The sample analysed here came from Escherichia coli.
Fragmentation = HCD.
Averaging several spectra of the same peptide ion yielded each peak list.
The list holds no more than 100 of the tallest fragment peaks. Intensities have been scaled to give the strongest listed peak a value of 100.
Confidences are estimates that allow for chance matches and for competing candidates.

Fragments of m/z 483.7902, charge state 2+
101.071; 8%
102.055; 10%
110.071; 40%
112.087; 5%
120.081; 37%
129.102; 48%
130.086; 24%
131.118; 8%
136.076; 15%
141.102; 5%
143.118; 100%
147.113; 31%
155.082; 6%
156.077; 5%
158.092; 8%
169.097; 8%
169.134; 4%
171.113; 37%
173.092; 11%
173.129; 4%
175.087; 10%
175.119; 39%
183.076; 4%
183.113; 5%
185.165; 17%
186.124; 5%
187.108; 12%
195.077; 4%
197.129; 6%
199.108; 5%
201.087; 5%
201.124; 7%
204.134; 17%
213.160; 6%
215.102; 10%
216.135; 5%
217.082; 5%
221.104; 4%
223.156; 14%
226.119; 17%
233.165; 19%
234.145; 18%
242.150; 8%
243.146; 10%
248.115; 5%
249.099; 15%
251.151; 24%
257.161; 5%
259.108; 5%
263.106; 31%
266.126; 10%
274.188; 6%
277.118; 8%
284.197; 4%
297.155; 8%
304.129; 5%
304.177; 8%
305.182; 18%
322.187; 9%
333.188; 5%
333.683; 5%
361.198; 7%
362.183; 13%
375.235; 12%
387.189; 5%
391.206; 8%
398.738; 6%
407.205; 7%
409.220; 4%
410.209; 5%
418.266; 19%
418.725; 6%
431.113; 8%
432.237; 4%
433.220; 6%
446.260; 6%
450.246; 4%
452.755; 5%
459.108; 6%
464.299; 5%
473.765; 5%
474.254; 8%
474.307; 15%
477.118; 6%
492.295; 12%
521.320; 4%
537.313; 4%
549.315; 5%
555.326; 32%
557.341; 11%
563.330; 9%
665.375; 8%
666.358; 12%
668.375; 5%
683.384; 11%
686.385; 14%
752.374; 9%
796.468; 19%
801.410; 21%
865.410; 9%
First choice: AVLQHLASK, 99%
Modified residues: none
Chemical formula: C43H75N13O12
Explained intensity: 42%
Backbone bonds with an ion: 7 of 8
Protein: Adenylosuccinate lyase (purB, P0AB89)
Residues: 319-327
Taxon: Escherichia coli
Fragment annotation: {"143.118": "a2", "129.102": "y1-18", "110.071": "immonium H", "171.113": "b2", "555.326": "y5", "147.113": "y1", "130.086": "y1-17", "418.266": "y4", "796.468": "y7", "234.145": "y2", "305.182": "y3", "666.358": "y6-17", "492.295": "internal LQHL", "683.384": "y6", "322.187": "internal HLA", "665.375": "y6-18", "101.071": "immonium Q", "201.124": "y4-17^2", "398.738": "y7^2", "216.135": "y2-18", "333.188": "y6-18^2", "333.683": "y6-17^2", "549.315": "b5", "409.220": "internal HLAS", "521.320": "a5", "537.313": "y5-18", "450.246": "internal QHLA", "284.197": "b3"}